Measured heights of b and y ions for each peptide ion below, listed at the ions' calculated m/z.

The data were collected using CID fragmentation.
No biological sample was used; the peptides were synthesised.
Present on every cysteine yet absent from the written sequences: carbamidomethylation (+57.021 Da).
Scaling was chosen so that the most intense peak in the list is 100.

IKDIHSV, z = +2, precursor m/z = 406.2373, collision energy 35
mz[205.118] = 16 [y2]
mz[242.186] = 23 [b2]
mz[304.182] = 6 [b5 2+]
mz[342.177] = 12 [y3]
mz[347.698] = 30 [b6 2+]
mz[349.695] = 34 [y6 2+]
mz[357.213] = 23 [b3]
mz[455.261] = 14 [y4]
mz[470.297] = 5 [b4]
mz[570.288] = 100 [y5]
mz[607.356] = 22 [b5]
mz[694.388] = 3 [b6]
mz[698.383] = 17 [y6]

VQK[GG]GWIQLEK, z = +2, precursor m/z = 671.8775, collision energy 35
mz[228.134] = 13 [b2]
mz[276.155] = 10 [y2]
mz[357.190] = 2 [b5 2+]
mz[389.239] = 17 [y3]
mz[413.732] = 3 [b6 2+]
mz[470.272] = 53 [b3]
mz[477.761] = 4 [b7 2+]
mz[517.298] = 31 [y4]
mz[527.294] = 6 [b4]
mz[534.303] = 2 [b8 2+]
mz[558.314] = 83 [y8 2+]
mz[598.825] = 7 [b9 2+]
mz[622.343] = 16 [y9 2+]
mz[630.382] = 28 [y5]
mz[713.373] = 10 [b5]
mz[816.461] = 15 [y6]
mz[826.457] = 21 [b6]
mz[873.483] = 100 [y7]
mz[954.516] = 14 [b7]
mz[1067.600] = 10 [b8]
mz[1115.621] = 67 [y8]
mz[1196.642] = 14 [b9]

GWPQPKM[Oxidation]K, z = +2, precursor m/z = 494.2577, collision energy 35
mz[244.108] = 11 [b2]
mz[294.148] = 1 [y2]
mz[341.161] = 7 [b3]
mz[372.707] = 100 [y6 2+]
mz[465.747] = 2 [y7 2+]
mz[469.219] = 1 [b4]
mz[519.296] = 14 [y4]
mz[647.354] = 2 [y5]
mz[744.407] = 33 [y6]
mz[841.403] = 2 [b7]

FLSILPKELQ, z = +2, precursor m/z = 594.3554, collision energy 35
mz[260.160] = 1 [y2]
mz[261.160] = 19 [b2]
mz[348.192] = 8 [b3]
mz[364.221] = 2 [y6 2+]
mz[461.276] = 9 [b4]
mz[464.279] = 8 [y8 2+]
mz[517.298] = 5 [y4]
mz[520.821] = 4 [y9 2+]
mz[574.360] = 31 [b5]
mz[614.351] = 100 [y5]
mz[727.435] = 38 [y6]
mz[840.519] = 12 [y7]
mz[927.551] = 57 [y8]
mz[928.550] = 21 [b8]
mz[1041.634] = 16 [b9]

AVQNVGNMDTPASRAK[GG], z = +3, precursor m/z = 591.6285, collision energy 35
mz[171.113] = 2 [b2]
mz[261.156] = 12 [y1]
mz[299.171] = 5 [b3]
mz[332.193] = 3 [y2]
mz[372.212] = 35 [y6 2+]
mz[413.214] = 3 [b4]
mz[422.735] = 9 [y7 2+]
mz[480.249] = 4 [y8 2+]
mz[488.294] = 2 [y3]
mz[512.283] = 30 [b5]
mz[545.769] = 4 [y9 2+]
mz[569.304] = 4 [b6]
mz[575.326] = 7 [y4]
mz[602.791] = 1 [y10 2+]
mz[631.301] = 100 [y11 2+]
mz[646.363] = 3 [y5]
mz[680.836] = 12 [y12 2+]
mz[683.347] = 1 [b7]
mz[721.346] = 2 [b14 2+]
mz[737.857] = 43 [y13 2+]
mz[743.416] = 24 [y6]
mz[756.865] = 4 [b15 2+]
mz[801.886] = 64 [y14 2+]
mz[814.388] = 7 [b8]
mz[844.464] = 3 [y7]
mz[929.415] = 3 [b9]
mz[959.490] = 2 [y8]
mz[1030.462] = 6 [b10]

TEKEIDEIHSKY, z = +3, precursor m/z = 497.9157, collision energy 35
mz[182.081] = 14 [y1]
mz[231.098] = 19 [b2]
mz[244.621] = 4 [b4 2+]
mz[267.637] = 37 [y4 2+]
mz[310.176] = 8 [y2]
mz[324.179] = 56 [y5 2+]
mz[358.677] = 6 [b6 2+]
mz[359.193] = 4 [b3]
mz[388.701] = 35 [y6 2+]
mz[397.208] = 33 [y3]
mz[423.198] = 5 [b7 2+]
mz[446.214] = 9 [y7 2+]
mz[479.740] = 27 [b8 2+]
mz[488.235] = 15 [b4]
mz[502.756] = 2 [y8 2+]
mz[534.267] = 60 [y4]
mz[548.269] = 19 [b9 2+]
mz[567.277] = 21 [y9 2+]
mz[591.786] = 7 [b10 2+]
mz[601.319] = 6 [b5]
mz[631.325] = 100 [y10 2+]
mz[647.351] = 15 [y5]
mz[655.833] = 51 [b11 2+]
mz[695.846] = 5 [y11 2+]
mz[716.346] = 36 [b6]
mz[776.394] = 7 [y6]
mz[845.389] = 32 [b7]
mz[891.421] = 5 [y7]
mz[958.473] = 9 [b8]
mz[1004.505] = 2 [y8]
mz[1095.532] = 2 [b9]
mz[1133.547] = 2 [y9]

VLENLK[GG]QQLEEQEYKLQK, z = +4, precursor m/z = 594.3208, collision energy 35
mz[213.160] = 5 [b2]
mz[340.211] = 2 [y5 2+]
mz[342.202] = 2 [b3]
mz[388.255] = 1 [y3]
mz[406.237] = 1 [b6 2+]
mz[456.245] = 2 [b4]
mz[468.761] = 2 [y7 2+]
mz[470.267] = 4 [b7 2+]
mz[479.252] = 3 [y11 3+]
mz[516.350] = 7 [y4]
mz[521.939] = 6 [y12 3+]
mz[533.282] = 6 [y8 2+]
mz[534.296] = 4 [b8 2+]
mz[569.329] = 8 [b5]
mz[602.651] = 10 [y13 3+]
mz[640.346] = 8 [y14 3+]
mz[654.346] = 12 [y10 2+]
mz[655.359] = 8 [b10 2+]
mz[678.360] = 12 [y15 3+]
mz[679.414] = 11 [y5]
mz[700.704] = 1 [b16 3+]
mz[718.375] = 8 [y11 2+]
mz[719.880] = 2 [b11 2+]
mz[721.374] = 100 [y16 3+]
mz[759.069] = 37 [y17 3+]
mz[782.404] = 11 [y12 2+]
mz[783.910] = 3 [b12 2+]
mz[808.456] = 2 [y6]
mz[811.467] = 3 [b6]
mz[903.473] = 2 [y13 2+]
mz[960.015] = 2 [y14 2+]

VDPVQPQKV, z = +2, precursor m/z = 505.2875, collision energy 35
mz[215.103] = 6 [b2]
mz[246.181] = 2 [y2]
mz[312.155] = 1 [b3]
mz[398.240] = 100 [y7 2+]
mz[411.224] = 2 [b4]
mz[446.748] = 3 [b8 2+]
mz[455.753] = 4 [y8 2+]
mz[471.293] = 12 [y4]
mz[539.282] = 11 [b5]
mz[599.351] = 4 [y5]
mz[698.420] = 1 [y6]
mz[764.394] = 2 [b7]
mz[795.472] = 15 [y7]

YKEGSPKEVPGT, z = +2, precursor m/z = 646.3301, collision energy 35
mz[274.140] = 33 [y3]
mz[292.166] = 11 [b2]
mz[331.661] = 1 [b6 2+]
mz[373.208] = 5 [y4]
mz[421.208] = 9 [b3]
mz[436.230] = 2 [y9 2+]
mz[460.230] = 1 [b8 2+]
mz[478.230] = 2 [b4]
mz[500.751] = 3 [y10 2+]
mz[502.251] = 1 [y5]
mz[509.764] = 17 [b9 2+]
mz[558.290] = 23 [b10 2+]
mz[564.798] = 7 [y11 2+]
mz[565.262] = 21 [b5]
mz[586.801] = 100 [b11 2+]
mz[630.346] = 12 [y6]
mz[662.314] = 1 [b6]
mz[727.398] = 29 [y7]
mz[790.409] = 4 [b7]
mz[814.430] = 6 [y8]
mz[871.452] = 15 [y9]
mz[919.452] = 3 [b8]
mz[1000.495] = 31 [y10]
mz[1018.520] = 92 [b9]
mz[1172.595] = 2 [b11]

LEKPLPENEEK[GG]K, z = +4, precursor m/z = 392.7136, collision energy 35
mz[147.113] = 1 [y1]
mz[243.134] = 6 [b2]
mz[291.186] = 8 [b5 2+]
mz[324.172] = 3 [y4 2+]
mz[329.830] = 11 [y7 3+]
mz[339.713] = 5 [b6 2+]
mz[371.229] = 3 [b3]
mz[381.193] = 16 [y5 2+]
mz[404.234] = 2 [b7 2+]
mz[442.574] = 12 [y10 3+]
mz[461.256] = 8 [b8 2+]
mz[468.282] = 2 [b4]
mz[474.581] = 3 [b11 3+]
mz[485.588] = 100 [y11 3+]
mz[494.241] = 44 [y7 2+]
mz[518.293] = 4 [y3]
mz[525.777] = 3 [b9 2+]
mz[581.366] = 5 [b5]
mz[590.298] = 2 [b10 2+]
mz[599.309] = 4 [y9 2+]
mz[647.336] = 1 [y4]
mz[761.379] = 1 [y5]

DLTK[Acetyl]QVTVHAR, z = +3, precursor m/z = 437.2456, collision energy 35
mz[229.118] = 10 [b2]
mz[292.169] = 7 [y5 2+]
mz[330.166] = 3 [b3]
mz[341.703] = 4 [y6 2+]
mz[383.215] = 4 [y3]
mz[405.733] = 14 [y7 2+]
mz[464.261] = 2 [b8 2+]
mz[482.283] = 4 [y4]
mz[490.785] = 25 [y8 2+]
mz[532.790] = 4 [b9 2+]
mz[541.309] = 100 [y9 2+]
mz[583.331] = 2 [y5]
mz[727.398] = 1 [b6]
mz[810.458] = 1 [y7]

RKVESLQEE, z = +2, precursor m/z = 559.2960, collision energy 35
mz[257.161] = 1 [b4 2+]
mz[277.103] = 10 [y2]
mz[285.203] = 4 [b2]
mz[300.677] = 1 [b5 2+]
mz[357.219] = 5 [b6 2+]
mz[384.272] = 12 [b3]
mz[405.162] = 16 [y3]
mz[421.248] = 20 [b7 2+]
mz[481.245] = 5 [y8 2+]
mz[485.769] = 89 [b8 2+]
mz[513.314] = 36 [b4]
mz[518.246] = 14 [y4]
mz[600.346] = 12 [b5]
mz[605.278] = 7 [y5]
mz[713.430] = 71 [b6]
mz[734.320] = 5 [y6]
mz[833.389] = 3 [y7]
mz[841.489] = 100 [b7]
mz[961.484] = 1 [y8]
mz[970.532] = 10 [b8]

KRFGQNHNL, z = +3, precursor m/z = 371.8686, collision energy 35
mz[132.102] = 3 [y1]
mz[246.145] = 8 [y2]
mz[366.201] = 100 [b6 2+]
mz[415.201] = 2 [y7 2+]
mz[434.730] = 26 [b7 2+]
mz[497.247] = 3 [y4]

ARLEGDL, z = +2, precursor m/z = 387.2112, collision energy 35
mz[132.102] = 28 [y1]
mz[228.146] = 6 [b2]
mz[247.129] = 8 [y2]
mz[304.150] = 13 [y3]
mz[321.664] = 18 [b6 2+]
mz[341.230] = 5 [b3]
mz[351.693] = 1 [y6 2+]
mz[433.193] = 3 [y4]
mz[470.272] = 28 [b4]
mz[527.294] = 10 [b5]
mz[546.277] = 7 [y5]
mz[642.321] = 100 [b6]